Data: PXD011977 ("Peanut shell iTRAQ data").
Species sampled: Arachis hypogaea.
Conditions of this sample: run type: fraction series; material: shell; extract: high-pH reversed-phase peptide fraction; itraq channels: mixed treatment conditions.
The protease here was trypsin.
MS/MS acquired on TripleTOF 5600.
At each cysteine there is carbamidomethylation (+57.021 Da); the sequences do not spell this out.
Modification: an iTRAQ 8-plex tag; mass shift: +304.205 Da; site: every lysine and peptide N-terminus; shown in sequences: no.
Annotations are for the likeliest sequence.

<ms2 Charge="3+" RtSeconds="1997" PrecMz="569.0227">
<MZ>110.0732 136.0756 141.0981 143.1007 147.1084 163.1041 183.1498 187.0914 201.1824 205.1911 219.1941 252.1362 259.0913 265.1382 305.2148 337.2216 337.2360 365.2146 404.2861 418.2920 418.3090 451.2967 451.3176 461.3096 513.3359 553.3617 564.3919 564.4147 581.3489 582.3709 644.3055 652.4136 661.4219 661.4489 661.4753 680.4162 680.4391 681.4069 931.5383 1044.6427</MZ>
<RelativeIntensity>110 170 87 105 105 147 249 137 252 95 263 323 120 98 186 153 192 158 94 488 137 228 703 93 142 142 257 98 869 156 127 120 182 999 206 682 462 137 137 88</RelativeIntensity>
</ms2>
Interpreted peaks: y1 451.3176, y2 564.3919, y3 661.4489, y7++ 513.3359, b1 418.2920, b2 581.3489, b3 680.4391, b6 931.5383, b7 1044.6427, a2 553.3617, a3 652.4136, int PPG 252.1362, int PPGI 365.2146, immonium Y 136.0756, intact tag 305.2148
Top candidate: IYVPPGIPLK [very strong]
Modified residues: only the fixed ones; Molecular formula: C69[13C]14H137N17[15N]2O18; Calculated monoisotopic mass: 1704.0799 Da; Cleavages seen: 7 of 9; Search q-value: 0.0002; Residues the ladder does not order: P4-G6